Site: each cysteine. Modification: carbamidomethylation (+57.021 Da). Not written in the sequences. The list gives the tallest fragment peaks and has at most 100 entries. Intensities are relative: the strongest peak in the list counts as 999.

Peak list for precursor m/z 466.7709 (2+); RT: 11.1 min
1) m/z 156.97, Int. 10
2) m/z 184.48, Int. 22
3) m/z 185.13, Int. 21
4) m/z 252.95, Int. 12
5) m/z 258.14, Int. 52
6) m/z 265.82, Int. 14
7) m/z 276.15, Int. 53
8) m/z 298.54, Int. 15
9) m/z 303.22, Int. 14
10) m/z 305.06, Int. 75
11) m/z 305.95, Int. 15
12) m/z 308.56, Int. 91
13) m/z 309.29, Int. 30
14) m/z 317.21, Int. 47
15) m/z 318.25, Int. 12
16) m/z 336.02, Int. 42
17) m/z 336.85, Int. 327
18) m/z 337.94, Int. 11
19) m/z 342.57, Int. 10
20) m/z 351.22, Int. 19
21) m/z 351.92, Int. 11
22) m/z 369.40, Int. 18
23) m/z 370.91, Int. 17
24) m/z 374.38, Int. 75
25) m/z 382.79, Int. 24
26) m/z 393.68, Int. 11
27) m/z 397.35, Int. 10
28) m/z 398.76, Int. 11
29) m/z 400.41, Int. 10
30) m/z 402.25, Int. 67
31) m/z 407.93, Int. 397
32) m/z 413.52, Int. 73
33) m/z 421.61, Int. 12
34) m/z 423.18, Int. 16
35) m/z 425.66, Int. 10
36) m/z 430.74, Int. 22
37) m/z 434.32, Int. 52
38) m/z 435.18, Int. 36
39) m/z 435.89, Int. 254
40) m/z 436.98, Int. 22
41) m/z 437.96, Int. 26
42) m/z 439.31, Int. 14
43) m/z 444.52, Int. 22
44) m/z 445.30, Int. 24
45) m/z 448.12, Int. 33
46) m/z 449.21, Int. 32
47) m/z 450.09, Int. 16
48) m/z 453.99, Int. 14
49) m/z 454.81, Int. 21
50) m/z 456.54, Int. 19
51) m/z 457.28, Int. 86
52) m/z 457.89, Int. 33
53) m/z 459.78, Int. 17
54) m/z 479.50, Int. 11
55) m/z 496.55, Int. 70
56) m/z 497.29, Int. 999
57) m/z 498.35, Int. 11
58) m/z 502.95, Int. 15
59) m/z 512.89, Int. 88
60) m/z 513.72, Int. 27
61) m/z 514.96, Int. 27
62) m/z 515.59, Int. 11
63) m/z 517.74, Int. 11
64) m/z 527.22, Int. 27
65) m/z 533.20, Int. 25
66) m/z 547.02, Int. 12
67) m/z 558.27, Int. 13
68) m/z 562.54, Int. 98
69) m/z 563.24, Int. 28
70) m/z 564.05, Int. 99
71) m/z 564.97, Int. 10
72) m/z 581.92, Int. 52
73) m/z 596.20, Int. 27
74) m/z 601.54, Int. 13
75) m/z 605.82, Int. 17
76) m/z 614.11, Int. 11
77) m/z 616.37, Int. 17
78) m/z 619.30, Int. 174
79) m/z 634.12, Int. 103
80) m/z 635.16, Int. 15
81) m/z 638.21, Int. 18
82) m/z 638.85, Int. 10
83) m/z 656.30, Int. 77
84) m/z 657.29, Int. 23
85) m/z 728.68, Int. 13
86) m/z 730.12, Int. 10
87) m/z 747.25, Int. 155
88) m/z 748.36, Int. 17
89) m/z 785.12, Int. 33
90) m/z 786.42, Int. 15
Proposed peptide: [Gln->pyro-Glu]-QGPAVPPRK
Probability correct: 98%
Mods: cyclisation to pyroglutamate on the N-terminus | Elemental formula: C42H69N13O11 | Precursor mass error: +3.5 ppm | Intensity explained: 41% | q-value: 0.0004 | Protein match: Translation initiation factor IF-2 (infB, A0A2T5IKA0) | Protein positions: 222-230 | Species: Trichococcus patagoniensis
Interpreted peaks:
336.85 b4
435.89 b5
436.98 b5 M+1
457.28 p-H2O(2+)
497.29 y4
498.35 y4 M+1
514.96 b6-H2O
533.20 b6
596.20 y5
747.25 y7-NH3
748.36 y7-NH3 M+1

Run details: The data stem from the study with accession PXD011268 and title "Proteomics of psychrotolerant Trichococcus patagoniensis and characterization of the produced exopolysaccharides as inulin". The sample originates from Trichococcus patagoniensis. Experimental condition: strain: DSM 18806T; material: cells; treatment: growth at 0 °C; extract: French press lysate, in-gel tryptic digest; fraction: gel slice b. Protease used: trypsin. Instrument: LTQ Orbitrap (fragmentation by CID). Fragments were measured at unit resolution, so match them within 0.5 m/z.